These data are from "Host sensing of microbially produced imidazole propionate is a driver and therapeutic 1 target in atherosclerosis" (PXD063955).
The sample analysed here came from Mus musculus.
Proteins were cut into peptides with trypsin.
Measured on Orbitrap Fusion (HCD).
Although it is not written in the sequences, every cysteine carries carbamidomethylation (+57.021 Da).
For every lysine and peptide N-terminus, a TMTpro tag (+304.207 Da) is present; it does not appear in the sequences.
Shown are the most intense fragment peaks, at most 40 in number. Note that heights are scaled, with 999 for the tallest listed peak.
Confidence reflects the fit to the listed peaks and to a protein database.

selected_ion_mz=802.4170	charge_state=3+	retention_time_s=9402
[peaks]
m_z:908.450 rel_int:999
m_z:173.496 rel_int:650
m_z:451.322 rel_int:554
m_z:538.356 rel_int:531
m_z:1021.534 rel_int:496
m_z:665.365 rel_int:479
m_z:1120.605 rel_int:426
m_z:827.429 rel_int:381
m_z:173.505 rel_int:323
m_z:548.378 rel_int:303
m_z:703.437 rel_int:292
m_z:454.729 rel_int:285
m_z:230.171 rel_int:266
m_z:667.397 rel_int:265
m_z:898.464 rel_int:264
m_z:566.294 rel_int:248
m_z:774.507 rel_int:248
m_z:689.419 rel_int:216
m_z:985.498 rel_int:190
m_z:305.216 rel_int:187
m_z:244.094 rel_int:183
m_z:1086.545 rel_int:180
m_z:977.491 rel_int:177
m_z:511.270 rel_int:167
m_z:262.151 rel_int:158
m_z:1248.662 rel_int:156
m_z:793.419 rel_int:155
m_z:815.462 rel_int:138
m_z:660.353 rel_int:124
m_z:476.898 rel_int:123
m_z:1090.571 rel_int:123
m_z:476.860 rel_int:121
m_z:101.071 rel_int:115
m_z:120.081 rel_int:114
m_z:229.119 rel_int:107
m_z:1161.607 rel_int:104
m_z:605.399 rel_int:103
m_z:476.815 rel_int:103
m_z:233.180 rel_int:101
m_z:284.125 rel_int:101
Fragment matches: 908.450 -> b5; 451.322 -> y1; 538.356 -> y2; 1021.534 -> b6; 665.365 -> b3; 1120.605 -> b7; 827.429 -> y4; 667.397 -> y3; 898.464 -> y5; 566.294 -> b2; 985.498 -> y6; 305.216 -> intact tag; 244.094 -> int. QD; 1086.545 -> y7; 1248.662 -> b8; 793.419 -> b4; 101.071 -> imm(Q); 229.119 -> int. DL
Candidate sequences:
1. CTVQDLVQATSACESK (confident, 99%)
Modifications: only the fixed ones
Molecular formula: C87[13C]14H171N23[15N]4O35S2
Monoisotopic mass: 2404.2223 Da
Bond coverage: 14 of 15
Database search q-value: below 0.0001
Protein: E3 ubiquitin-protein ligase RNF213 (Rnf213, E9Q555)
Location: 1698-1713
Species: Mus musculus
Measured neutral mass: 2404.229 Da